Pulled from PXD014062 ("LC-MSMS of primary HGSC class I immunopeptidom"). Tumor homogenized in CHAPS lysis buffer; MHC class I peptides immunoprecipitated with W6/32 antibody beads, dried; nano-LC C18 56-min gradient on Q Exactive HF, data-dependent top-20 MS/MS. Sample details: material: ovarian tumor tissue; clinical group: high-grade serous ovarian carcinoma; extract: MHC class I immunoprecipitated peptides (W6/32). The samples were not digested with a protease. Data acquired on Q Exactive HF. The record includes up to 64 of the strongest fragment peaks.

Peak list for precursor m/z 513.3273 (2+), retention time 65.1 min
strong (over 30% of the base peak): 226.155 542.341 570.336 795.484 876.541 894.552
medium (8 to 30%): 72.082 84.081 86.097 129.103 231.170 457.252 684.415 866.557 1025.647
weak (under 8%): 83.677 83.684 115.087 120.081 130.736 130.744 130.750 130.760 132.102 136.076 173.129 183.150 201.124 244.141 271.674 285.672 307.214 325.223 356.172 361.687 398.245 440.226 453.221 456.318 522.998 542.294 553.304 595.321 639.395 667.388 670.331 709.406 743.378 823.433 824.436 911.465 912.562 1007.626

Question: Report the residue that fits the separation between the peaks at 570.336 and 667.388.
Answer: The distance between the peaks is 97.052, which fits the residue mass of proline (P), 97.053.

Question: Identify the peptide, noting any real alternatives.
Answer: SRVNIPKVL (very strong)

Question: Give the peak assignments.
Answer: 132.102 -> y1 | 231.170 -> y2 | 456.318 -> y4 | 244.141 -> b2 | 457.252 -> b4 | 570.336 -> b5 | 285.672 -> b5++ | 667.388 -> b6 | 795.484 -> b7 | 398.245 -> b7++ | 894.552 -> b8 | 440.226 -> b4-NH3 | 876.541 -> b8-H2O | 542.341 -> a5 | 639.395 -> a6 | 866.557 -> a8 | 1025.647 -> parent | 226.155 -> int. PK | 325.223 -> int. PKV | 72.082 -> immonium V | 84.081 -> immonium K-NH3 | 86.097 -> immonium L/I

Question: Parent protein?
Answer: Clathrin heavy chain 2 (CLTCL1, P53675), residues 1341 to 1349 (other genes whose proteins hold it: 1).